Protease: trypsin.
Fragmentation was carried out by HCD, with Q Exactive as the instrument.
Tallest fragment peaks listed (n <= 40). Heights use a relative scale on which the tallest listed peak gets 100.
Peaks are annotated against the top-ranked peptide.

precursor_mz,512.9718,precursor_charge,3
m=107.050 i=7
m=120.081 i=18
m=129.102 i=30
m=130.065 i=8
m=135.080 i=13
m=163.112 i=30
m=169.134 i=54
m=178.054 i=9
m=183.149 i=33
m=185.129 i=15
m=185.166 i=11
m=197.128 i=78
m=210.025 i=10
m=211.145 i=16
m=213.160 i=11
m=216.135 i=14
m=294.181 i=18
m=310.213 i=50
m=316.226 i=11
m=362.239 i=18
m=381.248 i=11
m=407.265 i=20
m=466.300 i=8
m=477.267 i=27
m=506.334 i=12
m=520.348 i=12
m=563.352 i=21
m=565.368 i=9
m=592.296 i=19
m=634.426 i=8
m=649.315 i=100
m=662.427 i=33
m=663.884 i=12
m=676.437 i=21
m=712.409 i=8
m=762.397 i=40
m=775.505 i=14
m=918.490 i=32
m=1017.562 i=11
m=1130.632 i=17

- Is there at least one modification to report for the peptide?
  Yes, as follows: deamidation on N11.

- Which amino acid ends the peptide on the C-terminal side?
  Lysine (K)

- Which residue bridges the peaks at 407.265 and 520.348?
  The gap comes to 113.083. The residue that fits is leucine or isoleucine (L/I), residue mass 113.084.

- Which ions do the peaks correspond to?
  y3 +SKK at 362.239 | y4 +D at 477.267 | y5 +N(+0.98) at 592.296 | y6 +G at 649.315 | y7 +L at 762.397 | y9 +GV at 918.490 | y10 +V at 1017.562 | y11 +L at 1130.632 | y13++ +PV at 663.884 | y14++ +P at 712.409 | b2 +LP at 211.145 | b4 +PV at 407.265 | b5 +L at 520.348 | b7 +VG at 676.437 | b8 +V at 775.505 | y1-H2O at 129.102 | a2 at 183.149 | internal PV-CO at 169.134 | internal VL-CO at 185.166 | internal PV at 197.128 | internal VL at 213.160 | internal SK at 216.135 | internal PPV at 294.181 | internal PVL at 310.213 | internal PVLVG at 466.300 | internal PPVLV at 506.334 | internal PPVLVG at 563.352 | internal PVLVGV at 565.368

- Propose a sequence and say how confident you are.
  LPPVLVGVLGN(+0.98)DSKK, 98%